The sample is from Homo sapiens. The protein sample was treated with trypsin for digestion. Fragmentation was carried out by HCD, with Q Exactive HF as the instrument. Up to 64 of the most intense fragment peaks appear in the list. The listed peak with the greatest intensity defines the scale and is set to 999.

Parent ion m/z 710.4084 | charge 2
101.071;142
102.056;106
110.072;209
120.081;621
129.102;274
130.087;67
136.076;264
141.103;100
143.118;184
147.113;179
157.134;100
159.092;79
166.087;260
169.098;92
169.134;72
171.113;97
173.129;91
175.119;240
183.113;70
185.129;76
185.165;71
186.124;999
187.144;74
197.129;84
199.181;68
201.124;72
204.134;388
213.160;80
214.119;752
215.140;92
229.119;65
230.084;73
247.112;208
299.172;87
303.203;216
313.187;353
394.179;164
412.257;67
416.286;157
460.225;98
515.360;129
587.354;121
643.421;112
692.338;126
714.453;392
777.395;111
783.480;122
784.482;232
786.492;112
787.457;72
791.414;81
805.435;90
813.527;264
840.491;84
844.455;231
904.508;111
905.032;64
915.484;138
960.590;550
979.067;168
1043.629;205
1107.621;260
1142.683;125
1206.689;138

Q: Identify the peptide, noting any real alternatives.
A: NVVM[Oxidation]FVAQVLVGK (99%)

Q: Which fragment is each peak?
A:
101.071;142 Imm-Q
102.056;106 ?
110.072;209 ?
120.081;621 Imm-F
129.102;274 y1-H2O
130.087;67 y1-NH3
136.076;264 ?
141.103;100 ?
143.118;184 internal VA-CO
147.113;179 y1
157.134;100 ?
159.092;79 ?
166.087;260 ?
169.098;92 ?
169.134;72 ?
171.113;97 internal VA
173.129;91 ?
175.119;240 ?
183.113;70 ?
185.129;76 ?
185.165;71 internal VL-CO
186.124;999 a2
187.144;74 ?
197.129;84 ?
199.181;68 ?
201.124;72 ?
204.134;388 y2
213.160;80 internal VL
214.119;752 b2
215.140;92 ?
229.119;65 ?
230.084;73 ?
247.112;208 internal VM[Oxidation]
299.172;87 internal VAQ
303.203;216 y3
313.187;353 b3
394.179;164 internal VM[Oxidation]F
412.257;67 internal AQVL
416.286;157 y4
460.225;98 b4
515.360;129 y5
587.354;121 ?
643.421;112 y6
692.338;126 ?
714.453;392 y7
777.395;111 b7
783.480;122 ?
784.482;232 ?
786.492;112 ?
787.457;72 ?
791.414;81 ?
805.435;90 ?
813.527;264 y8
840.491;84 ?
844.455;231 ?
904.508;111 ?
905.032;64 ?
915.484;138 ?
960.590;550 y9
979.067;168 ?
1043.629;205 y10-CH4SO
1107.621;260 y10
1142.683;125 ?
1206.689;138 y11

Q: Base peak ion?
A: m/z 186.124 is assigned as a2, that is, the first 2 residues (NV), charge 1+, minus CO.

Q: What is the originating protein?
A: Zinc finger CCCH-type antiviral protein 1 (ZC3HAV1, Q7Z2W4), residues 837 to 849.

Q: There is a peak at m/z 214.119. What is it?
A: That peak, m/z 214.119, is b2: the first 2 residues (NV), charge 1+.